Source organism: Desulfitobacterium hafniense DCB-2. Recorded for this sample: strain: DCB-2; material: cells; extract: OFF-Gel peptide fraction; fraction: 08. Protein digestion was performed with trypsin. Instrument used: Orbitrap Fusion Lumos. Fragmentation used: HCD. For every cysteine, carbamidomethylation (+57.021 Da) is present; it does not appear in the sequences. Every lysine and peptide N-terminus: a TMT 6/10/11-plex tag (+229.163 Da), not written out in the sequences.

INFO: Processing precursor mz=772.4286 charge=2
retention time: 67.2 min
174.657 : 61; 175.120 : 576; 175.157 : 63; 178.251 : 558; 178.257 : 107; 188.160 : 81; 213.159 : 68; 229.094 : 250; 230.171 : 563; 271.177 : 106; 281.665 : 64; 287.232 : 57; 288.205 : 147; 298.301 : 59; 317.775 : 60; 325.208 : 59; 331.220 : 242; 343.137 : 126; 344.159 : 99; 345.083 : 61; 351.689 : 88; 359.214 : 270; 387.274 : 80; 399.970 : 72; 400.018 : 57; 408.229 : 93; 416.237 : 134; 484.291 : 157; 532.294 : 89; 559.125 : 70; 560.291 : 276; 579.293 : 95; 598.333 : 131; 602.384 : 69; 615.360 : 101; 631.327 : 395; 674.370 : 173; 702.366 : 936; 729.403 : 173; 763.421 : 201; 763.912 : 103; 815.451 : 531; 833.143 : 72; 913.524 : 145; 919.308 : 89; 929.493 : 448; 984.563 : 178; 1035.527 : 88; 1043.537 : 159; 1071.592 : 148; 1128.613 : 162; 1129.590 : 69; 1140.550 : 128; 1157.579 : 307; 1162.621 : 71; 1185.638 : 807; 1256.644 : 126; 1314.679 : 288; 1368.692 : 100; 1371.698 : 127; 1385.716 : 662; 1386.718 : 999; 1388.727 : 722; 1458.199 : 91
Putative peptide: EGGSAAINNNVLR
Match probability: 0.99
Alternatives: none
Mods: only the fixed ones
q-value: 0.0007
From protein: N-acetyltransferase (Dhaf_1571, B8FP96)
Position in protein: 218-230
Residues whose order the peaks leave open: none
Ions assigned: 175.120 (y1), 213.159 (internal-VL), 229.094 (internal-NN), 230.171 (whole tag), 271.177 (y2-NH3), 288.205 (y2), 331.220 (a1), 343.137 (internal-NNN), 359.214 (b1), 387.274 (y3), 416.237 (b2), 484.291 (y4-NH3), 532.294 (a4), 560.291 (b4), 598.333 (y5-NH3), 615.360 (y5), 631.327 (b5), 674.370 (a6), 702.366 (b6), 729.403 (y6), 763.421 (precursor-H2O²⁺), 763.912 (precursor-NH3²⁺), 815.451 (b7), 913.524 (y8), 929.493 (b8), 984.563 (y9), 1043.537 (b9), 1071.592 (y10), 1128.613 (y11), 1129.590 (a10), 1140.550 (b10-NH3), 1157.579 (b10), 1185.638 (y12), 1256.644 (b11)